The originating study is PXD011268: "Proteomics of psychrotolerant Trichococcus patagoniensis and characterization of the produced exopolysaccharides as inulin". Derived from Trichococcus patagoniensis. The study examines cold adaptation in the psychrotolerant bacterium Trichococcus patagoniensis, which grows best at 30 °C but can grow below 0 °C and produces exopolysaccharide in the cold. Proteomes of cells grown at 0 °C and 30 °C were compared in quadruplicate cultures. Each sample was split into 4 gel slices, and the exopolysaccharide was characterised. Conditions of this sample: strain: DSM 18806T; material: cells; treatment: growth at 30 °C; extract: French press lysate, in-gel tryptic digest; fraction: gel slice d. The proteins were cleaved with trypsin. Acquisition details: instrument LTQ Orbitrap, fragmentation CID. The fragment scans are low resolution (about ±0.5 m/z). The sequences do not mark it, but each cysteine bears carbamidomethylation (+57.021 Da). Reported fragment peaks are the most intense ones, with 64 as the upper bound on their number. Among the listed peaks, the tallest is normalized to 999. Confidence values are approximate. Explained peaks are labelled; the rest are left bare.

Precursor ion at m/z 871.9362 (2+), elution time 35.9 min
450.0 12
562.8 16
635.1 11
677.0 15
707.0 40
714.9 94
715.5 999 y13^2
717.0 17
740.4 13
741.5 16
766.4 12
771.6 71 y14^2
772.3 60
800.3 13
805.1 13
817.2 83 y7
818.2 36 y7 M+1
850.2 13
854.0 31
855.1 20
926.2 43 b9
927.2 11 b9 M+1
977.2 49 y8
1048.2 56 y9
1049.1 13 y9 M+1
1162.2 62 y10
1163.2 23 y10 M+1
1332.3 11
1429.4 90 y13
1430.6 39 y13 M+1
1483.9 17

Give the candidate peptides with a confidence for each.
LSIPGLNACPNCGELK
Posterior probability: 99%